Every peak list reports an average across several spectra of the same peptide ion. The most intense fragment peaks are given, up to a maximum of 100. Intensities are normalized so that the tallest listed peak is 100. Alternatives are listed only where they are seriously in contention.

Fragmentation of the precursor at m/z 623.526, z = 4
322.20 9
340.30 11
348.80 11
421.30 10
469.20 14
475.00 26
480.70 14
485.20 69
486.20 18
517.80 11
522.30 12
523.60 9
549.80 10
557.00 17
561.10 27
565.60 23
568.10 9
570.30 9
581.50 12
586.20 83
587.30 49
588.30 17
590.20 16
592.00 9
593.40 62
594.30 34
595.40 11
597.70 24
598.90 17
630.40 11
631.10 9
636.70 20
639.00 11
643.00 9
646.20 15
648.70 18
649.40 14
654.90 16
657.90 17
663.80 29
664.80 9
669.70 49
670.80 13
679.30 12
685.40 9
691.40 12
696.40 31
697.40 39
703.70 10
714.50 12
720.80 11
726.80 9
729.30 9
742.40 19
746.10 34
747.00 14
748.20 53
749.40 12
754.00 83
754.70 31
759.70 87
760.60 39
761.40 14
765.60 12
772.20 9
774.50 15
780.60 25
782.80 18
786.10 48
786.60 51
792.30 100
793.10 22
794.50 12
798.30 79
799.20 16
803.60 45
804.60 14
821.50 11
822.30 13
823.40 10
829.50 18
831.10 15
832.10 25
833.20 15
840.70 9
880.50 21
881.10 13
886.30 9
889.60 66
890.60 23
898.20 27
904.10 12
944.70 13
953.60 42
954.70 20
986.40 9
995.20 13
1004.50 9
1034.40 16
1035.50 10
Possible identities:
- VDGLHYFSDNKDVDGDQTYM(+15.99)R, probability 99%
Modifications: oxidation on M20; Elemental formula: C106H155N29O39S; Matched intensity: 38%; Bonds covered: 15 of 20; Protein: Outer membrane porin C (ompC, P06996); Location: 38-58; Order not fixed by the main ion series: G3-H5, F7-S8, N10-K11, M20-R21
Fragment matches: 322.20 -> y2 | 485.20 -> y3 | 486.20 -> y3 iso1 | 522.30 -> b5 | 586.20 -> y4 | 593.40 -> b16³⁺ | 639.00 -> b11²⁺ | 669.70 -> b18³⁺ | 685.40 -> b6 | 696.40 -> b12²⁺ | 714.50 -> y5 | 729.30 -> y12²⁺ | 746.10 -> b13²⁺ | 759.70 -> y19³⁺ | 786.60 -> y13²⁺ | 798.30 -> y20³⁺ | 803.60 -> b14²⁺ | 829.50 -> y6 | 832.10 -> b15²⁺ | 886.30 -> y7 | 889.60 -> b16²⁺ | 904.10 -> y15²⁺ | 953.60 -> b17²⁺ | 1034.40 -> b9 | 1035.50 -> b9 iso1

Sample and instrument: The biological material was derived from Escherichia coli. Fragmentation mode: CID. Fragment tolerance: 0.5 m/z.